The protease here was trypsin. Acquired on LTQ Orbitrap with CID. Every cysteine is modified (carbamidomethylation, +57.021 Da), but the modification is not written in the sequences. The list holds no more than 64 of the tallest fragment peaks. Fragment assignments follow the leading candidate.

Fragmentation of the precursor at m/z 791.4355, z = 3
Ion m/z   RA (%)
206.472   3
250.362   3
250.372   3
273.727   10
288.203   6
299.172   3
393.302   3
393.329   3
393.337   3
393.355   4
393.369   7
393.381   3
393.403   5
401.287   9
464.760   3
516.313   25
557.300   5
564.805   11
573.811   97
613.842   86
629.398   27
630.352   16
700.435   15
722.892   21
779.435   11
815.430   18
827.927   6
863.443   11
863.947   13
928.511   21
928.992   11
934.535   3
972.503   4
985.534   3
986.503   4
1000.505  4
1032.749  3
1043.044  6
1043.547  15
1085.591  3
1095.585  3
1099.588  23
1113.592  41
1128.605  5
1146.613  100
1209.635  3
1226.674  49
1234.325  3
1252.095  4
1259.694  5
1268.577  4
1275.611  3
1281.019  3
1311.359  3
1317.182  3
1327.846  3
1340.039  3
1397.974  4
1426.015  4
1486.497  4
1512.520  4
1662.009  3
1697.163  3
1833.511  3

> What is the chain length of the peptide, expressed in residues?
21 amino acid residues.

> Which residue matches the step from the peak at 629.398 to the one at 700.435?
The two peaks differ by 71.037; this matches alanine (A), residue mass 71.037.

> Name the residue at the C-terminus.
Arginine (R)

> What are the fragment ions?
288.203: y2 +IR | 401.287: y3 +L | 516.313: y4 +D | 629.398: y5 +I | 700.435: y6 +A | 934.535: y8 +FS | 1146.613: y10 +PD | 573.811: y10^2 | 1259.694: y11 +L | 630.352: y11^2 | 722.892: y13^2 +GQ | 779.435: y14^2 +I | 815.430: b7 | 928.511: b8 +I | 985.534: b9 +G | 1113.592: b10 +Q | 1226.674: b11 +L | 1128.605: y10-18 | 564.805: y10-18^2 | 1095.585: b10-18 | 1085.591: a10 | 299.172: int IGQ

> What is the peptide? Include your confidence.
IPEFNTIIGQLPDFSAIDLIR
Match confidence: very strong
Alternative assignments: none